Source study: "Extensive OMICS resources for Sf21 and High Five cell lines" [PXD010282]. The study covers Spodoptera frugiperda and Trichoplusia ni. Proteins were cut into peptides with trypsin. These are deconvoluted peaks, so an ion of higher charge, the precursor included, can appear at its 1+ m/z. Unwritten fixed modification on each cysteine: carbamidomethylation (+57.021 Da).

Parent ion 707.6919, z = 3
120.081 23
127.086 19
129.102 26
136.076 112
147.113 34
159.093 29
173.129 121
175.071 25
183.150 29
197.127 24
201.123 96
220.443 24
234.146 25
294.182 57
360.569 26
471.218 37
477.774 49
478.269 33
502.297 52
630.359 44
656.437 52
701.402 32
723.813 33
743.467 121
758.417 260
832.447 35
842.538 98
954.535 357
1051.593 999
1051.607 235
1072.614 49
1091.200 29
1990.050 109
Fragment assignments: {"147.113": "y1+ +K", "502.297": "y6+", "630.359": "y8+ +GA", "701.402": "y9+ +A", "758.417": "y10+ +G", "954.535": "y12+ +PV", "477.774": "y12++", "1051.593": "y13+ +P", "201.123": "b2+ +SL", "129.102": "y1-H2O+", "173.129": "a2+", "175.071": "internal SS", "197.127": "internal PV", "294.182": "internal PPV", "136.076": "imm(Y)", "159.093": "imm(W)"}
Ranking:
1. SLSSSTWSYAPPVGAGAGAGGLK, probability 90%
Mods: none; Formula: C94H145N25O31; Theoretical neutral mass: 2120.0538 Da; Precursor mass error: +0.0 ppm; Share of listed intensity explained: 70%; From protein: Protein Gawky isoform X1 (LOC113492080, A0A7E5VA61); Protein positions: 1120-1142; Taxon: Trichoplusia ni; Measured neutral mass: 2120.054 Da; Stretches of unproven order: S1-L2, S3-A10, P12-V13, G16-A17, G18-L22